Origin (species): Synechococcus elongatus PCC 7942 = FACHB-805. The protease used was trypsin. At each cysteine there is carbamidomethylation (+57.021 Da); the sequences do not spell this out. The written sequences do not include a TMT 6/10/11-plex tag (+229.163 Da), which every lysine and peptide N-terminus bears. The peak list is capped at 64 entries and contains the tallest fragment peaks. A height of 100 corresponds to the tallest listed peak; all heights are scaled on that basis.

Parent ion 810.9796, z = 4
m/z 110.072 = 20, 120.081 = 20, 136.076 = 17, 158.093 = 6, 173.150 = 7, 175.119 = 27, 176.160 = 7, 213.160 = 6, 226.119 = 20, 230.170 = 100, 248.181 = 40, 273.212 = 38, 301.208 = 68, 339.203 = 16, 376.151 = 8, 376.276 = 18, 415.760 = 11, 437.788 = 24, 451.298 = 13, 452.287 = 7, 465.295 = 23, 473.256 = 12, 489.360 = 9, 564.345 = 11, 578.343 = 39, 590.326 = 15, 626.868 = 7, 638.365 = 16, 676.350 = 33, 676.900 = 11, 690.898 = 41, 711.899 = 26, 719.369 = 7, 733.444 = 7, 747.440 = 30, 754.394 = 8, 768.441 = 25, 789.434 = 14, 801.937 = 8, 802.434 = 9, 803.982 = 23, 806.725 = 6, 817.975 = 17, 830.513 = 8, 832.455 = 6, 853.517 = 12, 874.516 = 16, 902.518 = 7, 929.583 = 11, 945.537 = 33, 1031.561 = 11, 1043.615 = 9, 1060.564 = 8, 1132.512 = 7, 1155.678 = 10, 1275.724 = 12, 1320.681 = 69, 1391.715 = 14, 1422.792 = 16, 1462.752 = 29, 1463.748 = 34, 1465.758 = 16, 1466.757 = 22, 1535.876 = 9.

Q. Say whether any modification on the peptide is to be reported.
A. No modifications to list.

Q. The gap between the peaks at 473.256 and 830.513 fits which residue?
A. The interval measures 357.257 and matches lysine (K) with a TMT 6/10/11-plex tag, residue mass 357.258.

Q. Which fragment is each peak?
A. 120.08 = imm F | 230.17 = intact tag | 339.20 = int. PQI | 376.28 = y1 | 415.76 = b3(2+) | 437.79 = y5(2+) | 452.29 = int. PQIL | 465.30 = b4(2+) | 473.26 = b2 | 578.34 = b6(2+) | 626.87 = b7(2+) | 638.37 = y10(2+) | 690.90 = b8(2+) | 711.90 = y11(2+) | 747.44 = b9(2+) | 768.44 = y12(2+) | 803.98 = b10(2+) | 806.73 = prec-NH3(4+) | 817.98 = y13(2+) | 830.51 = b3 | 853.52 = b11(2+) | 874.52 = y14(2+) | 929.58 = b4 | 1043.62 = y17(2+) | 1155.68 = b6 | 1275.72 = y10 | 1422.79 = y11 | 1535.88 = y12

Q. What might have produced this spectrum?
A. QDKVPEPQILVIFGATGDLTQRK
Assignment confidence: near certain, 99%
Probable second peptide in the scan: APYDLLETISNR (2+), giving 175.12 = y1 | 590.33 = y5 | 676.35 = b4 | 719.37 = y6 | 789.43 = b5 | 832.46 = y7 | 902.52 = b6 | 945.54 = y8 | 1031.56 = b7 | 1060.56 = y9 | 1320.68 = y11